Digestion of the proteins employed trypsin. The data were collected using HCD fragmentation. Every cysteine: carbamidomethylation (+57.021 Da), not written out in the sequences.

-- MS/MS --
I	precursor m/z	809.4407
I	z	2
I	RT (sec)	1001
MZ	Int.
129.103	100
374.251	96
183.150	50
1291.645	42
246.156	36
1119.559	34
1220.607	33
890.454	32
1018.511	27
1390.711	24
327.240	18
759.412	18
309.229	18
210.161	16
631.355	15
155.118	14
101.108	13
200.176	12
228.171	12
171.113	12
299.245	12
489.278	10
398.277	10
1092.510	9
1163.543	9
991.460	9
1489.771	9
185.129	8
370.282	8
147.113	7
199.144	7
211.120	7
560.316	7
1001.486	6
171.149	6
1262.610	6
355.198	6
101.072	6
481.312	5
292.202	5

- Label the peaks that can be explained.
  147.11 -> y1 | 374.25 -> y3 | 489.28 -> y4 | 560.32 -> y5 | 631.36 -> y6 | 759.41 -> y7 | 890.45 -> y8 | 1018.51 -> y9 | 1119.56 -> y10 | 1220.61 -> y11 | 1291.65 -> y12 | 1390.71 -> y13 | 1489.77 -> y14 | 228.17 -> b2 | 327.24 -> b3 | 398.28 -> b4 | 129.10 -> y1-H2O | 1001.49 -> y9-NH3 | 210.16 -> b2-H2O | 309.23 -> b3-H2O | 481.31 -> b5-H2O | 101.11 -> a1 | 200.18 -> a2 | 299.25 -> a3 | 370.28 -> a4 | 171.11 -> internal-VA | 171.15 -> internal-VV-CO | 199.14 -> internal-VV | 101.07 -> Q immonium

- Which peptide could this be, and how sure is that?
  KVVATTQMQAADARK
ID confidence: 0.99

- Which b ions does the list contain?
  b2, b3 and b4.